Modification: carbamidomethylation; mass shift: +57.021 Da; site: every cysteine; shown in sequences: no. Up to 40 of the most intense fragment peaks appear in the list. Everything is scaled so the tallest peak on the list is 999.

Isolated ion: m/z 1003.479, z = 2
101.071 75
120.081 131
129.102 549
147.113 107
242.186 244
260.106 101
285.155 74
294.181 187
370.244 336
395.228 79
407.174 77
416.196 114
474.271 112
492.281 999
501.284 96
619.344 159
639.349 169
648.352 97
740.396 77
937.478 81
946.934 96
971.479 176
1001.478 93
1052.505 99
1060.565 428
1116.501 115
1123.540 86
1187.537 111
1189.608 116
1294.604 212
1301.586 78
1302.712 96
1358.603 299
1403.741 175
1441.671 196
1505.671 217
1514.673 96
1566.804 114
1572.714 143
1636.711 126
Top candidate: LKQMFGNADM[Oxidation]NTFPTFK
ID confidence: 99%
Elemental formula: C90H136N22O26S2
Calculated monoisotopic mass: 2004.9438 Da
Share of listed intensity explained: 82%
Order not fixed by the main ion series: M10-N11
Peaks accounted for: 101.071 = imm(Q); 120.081 = imm(F); 129.102 = y1-18; 147.113 = y1; 242.186 = b2; 260.106 = int QM; 294.181 = y2; 370.244 = b3; 395.228 = y3; 407.174 = int QMF; 474.271 = y4-18; 492.281 = y4; 501.284 = b4; 639.349 = y5; 648.352 = b5; 740.396 = y6; 937.478 = y8-64; 946.934 = y16^2; 971.479 = prec-64^2; 1001.478 = y8; 1052.505 = y9-64; 1116.501 = y9; 1123.540 = y10-64; 1187.537 = y10; 1294.604 = y12-64; 1301.586 = y11; 1358.603 = y12; 1441.671 = y13-64; 1505.671 = y13; 1514.673 = b13; 1572.714 = y14-64; 1636.711 = y14
Likely also present: ALQQYTLEPSEKPFDLK/2 at m/z 1004.03, with 619.344 = y5; 1060.565 = y9; 1189.608 = y10; 1403.741 = y12; 1566.804 = y13

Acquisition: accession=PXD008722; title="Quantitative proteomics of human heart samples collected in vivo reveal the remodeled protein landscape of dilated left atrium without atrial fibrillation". The sample analysed here came from Homo sapiens. Sample conditions: material: right atrium biopsy; clinical group: mitral valve regurgitation; fraction: 5. Protease for the digest: trypsin. Tandem mass spectra were obtained on Q Exactive by means of HCD fragmentation.